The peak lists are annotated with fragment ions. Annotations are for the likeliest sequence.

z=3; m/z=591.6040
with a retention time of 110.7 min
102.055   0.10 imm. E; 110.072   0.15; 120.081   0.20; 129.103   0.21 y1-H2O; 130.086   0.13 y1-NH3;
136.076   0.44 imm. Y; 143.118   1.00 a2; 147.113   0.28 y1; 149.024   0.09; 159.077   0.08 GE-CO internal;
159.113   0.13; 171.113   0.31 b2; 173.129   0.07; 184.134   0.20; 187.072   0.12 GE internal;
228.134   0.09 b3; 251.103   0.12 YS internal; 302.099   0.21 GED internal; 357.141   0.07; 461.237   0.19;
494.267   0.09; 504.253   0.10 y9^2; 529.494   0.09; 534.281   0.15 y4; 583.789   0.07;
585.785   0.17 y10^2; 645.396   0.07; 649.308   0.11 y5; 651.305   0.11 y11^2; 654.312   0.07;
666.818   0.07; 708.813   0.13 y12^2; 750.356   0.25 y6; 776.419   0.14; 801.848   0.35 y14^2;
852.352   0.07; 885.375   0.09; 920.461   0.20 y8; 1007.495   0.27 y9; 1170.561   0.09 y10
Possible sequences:
  GLGEDMYSGITDC(cam)ARK [99%]
Modifications: carbamidomethylation on C13
Elemental formula: C72H117N21O27S2
Calculated monoisotopic mass: 1771.7869 Da
Intensity explained: 73%
Backbone bonds with an ion: 11 of 15
Observed mass: 1771.790 Da
Stretches of unproven order: G1-L2, G9-I10, C13-R15

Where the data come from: The analysed material came from Homo sapiens. Conditions of this sample: method: Q Exactive, LC-MS/MS. Proteins were digested with trypsin. Frag. method: HCD.